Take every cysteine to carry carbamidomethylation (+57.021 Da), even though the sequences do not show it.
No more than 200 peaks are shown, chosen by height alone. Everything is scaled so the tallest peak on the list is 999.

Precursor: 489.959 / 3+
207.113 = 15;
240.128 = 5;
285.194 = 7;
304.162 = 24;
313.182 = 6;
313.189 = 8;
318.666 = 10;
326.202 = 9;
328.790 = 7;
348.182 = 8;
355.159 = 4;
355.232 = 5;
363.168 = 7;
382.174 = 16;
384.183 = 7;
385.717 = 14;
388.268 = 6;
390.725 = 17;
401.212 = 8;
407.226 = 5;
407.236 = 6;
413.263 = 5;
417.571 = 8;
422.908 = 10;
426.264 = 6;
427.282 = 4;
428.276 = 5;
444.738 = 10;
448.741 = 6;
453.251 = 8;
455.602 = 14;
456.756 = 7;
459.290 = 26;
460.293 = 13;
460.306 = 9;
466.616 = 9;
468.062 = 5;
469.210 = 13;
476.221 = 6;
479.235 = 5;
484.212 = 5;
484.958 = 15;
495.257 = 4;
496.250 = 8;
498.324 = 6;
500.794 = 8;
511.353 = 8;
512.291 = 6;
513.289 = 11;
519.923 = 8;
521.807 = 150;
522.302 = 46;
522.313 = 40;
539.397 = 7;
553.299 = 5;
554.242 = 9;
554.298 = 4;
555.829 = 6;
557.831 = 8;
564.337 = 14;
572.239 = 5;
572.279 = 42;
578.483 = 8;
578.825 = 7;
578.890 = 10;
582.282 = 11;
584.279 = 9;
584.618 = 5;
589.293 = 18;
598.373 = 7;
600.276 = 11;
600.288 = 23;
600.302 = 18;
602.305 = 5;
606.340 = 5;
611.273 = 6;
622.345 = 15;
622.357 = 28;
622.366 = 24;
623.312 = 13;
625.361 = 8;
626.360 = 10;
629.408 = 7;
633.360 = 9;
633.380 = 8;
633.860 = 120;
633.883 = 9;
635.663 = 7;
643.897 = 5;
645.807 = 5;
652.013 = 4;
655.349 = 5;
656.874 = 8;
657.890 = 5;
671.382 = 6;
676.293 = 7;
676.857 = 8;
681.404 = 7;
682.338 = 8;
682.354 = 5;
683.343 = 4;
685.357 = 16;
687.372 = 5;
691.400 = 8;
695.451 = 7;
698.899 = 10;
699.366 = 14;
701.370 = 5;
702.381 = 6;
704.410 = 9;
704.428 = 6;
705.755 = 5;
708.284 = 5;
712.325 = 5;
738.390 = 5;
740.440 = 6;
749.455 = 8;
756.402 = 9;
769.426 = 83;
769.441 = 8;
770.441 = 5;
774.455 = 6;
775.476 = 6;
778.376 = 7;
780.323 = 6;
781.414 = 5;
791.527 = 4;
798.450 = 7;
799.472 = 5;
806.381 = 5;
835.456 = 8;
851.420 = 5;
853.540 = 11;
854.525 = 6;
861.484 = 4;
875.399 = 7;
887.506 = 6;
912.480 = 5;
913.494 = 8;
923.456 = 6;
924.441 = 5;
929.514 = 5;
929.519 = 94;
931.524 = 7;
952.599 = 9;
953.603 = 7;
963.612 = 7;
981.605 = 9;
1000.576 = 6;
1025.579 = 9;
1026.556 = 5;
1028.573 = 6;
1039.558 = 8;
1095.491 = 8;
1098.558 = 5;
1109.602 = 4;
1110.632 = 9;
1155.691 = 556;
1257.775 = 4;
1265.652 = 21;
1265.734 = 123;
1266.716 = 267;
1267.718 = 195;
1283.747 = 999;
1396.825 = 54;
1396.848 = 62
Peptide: ALQLLNLLREER
Conf.: 99%
Molecular formula: C64H114N20O19; Calculated monoisotopic mass: 1466.8569 Da; Intensity explained: 68%; Species: Chryseobacterium nematophagum; Stretches of unproven order: N6-E10, E11-R12
Peak labels: 304.16 [y2], 929.52 [y7], 521.81 [y8(2+)], 1155.69 [y9], 1283.75 [y10], 1396.83 [y11], 313.19 [b3], 572.28 [y4-17], 685.36 [y5-17], 798.45 [y6-17], 912.48 [y7-17], 456.76 [y7-17(2+)], 1025.58 [y8-17], 513.29 [y8-17(2+)], 1265.73 [y10-18], 1266.72 [y10-17], 633.38 [y10-18(2+)], 633.86 [y10-17(2+)], 749.46 [b7-17], 285.19 [a3], 355.23 [int. LQL], 522.31 [y8(2+) M+1], 633.88 [y10-18(2+) M+1], 1267.72 [y10-17 M+1]
Likely co-fragmented peptide: VSAIDNVFYAIQK, charge 3, m/z 489.93; its peaks: 600.30 [b6], 622.36 [y5], 699.37 [b7], 769.43 [y6]

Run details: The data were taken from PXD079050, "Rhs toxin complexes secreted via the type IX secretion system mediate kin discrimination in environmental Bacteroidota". The sample material stems from Chryseobacterium nematophagum. Experimental condition: material: culture supernatant (secreted proteins); genotype: wild type; time: overnight culture; extract: TCA precipitation. Proteolysis was carried out with trypsin. For these measurements the instrument was timsTOF HT.